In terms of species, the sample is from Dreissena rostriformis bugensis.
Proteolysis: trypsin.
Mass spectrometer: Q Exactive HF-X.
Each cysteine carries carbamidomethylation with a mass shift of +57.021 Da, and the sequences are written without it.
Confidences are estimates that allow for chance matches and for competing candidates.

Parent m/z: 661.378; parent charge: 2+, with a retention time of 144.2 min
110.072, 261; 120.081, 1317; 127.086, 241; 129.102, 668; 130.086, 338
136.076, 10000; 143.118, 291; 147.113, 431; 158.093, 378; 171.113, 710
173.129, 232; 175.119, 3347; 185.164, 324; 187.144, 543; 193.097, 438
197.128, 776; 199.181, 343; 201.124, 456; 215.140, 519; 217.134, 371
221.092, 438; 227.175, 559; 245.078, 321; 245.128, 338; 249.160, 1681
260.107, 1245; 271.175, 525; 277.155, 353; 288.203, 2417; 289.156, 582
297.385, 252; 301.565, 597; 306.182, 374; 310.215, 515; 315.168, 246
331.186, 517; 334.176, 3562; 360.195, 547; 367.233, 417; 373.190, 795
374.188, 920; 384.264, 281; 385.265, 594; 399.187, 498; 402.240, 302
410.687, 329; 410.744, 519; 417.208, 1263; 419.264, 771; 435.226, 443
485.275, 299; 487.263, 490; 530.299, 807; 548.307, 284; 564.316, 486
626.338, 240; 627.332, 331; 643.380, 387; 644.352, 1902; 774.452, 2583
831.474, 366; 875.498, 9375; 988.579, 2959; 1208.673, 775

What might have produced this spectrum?
1. LGYITLPFEIR: almost certain

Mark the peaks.
120.081: Imm-F
136.076: Imm-Y
143.118: a2+
158.093: y1-NH3+
171.113: b2+
175.119: y1+
187.144: int(IT-CO)
193.097: int(GY-CO)
197.128: int(IT-H2O)
215.140: int(IT)
217.134: int(PF-CO)
221.092: int(GY)
245.128: int(PF)
249.160: int(YI-CO)
271.175: y2-NH3+
277.155: int(YI)
288.203: y2+
306.182: a3+
331.186: y5++
334.176: b3+
435.226: int(GYIT)
530.299: b5-H2O+
548.307: b5+
564.316: y4+
643.380: b6-H2O+
774.452: y6+
875.498: y7+
988.579: y8+
1208.673: y10+

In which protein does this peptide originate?
Uncharacterized protein (DPMN_034226, A0A9D4M8K8, Dreissena polymorpha), residues 51 to 61.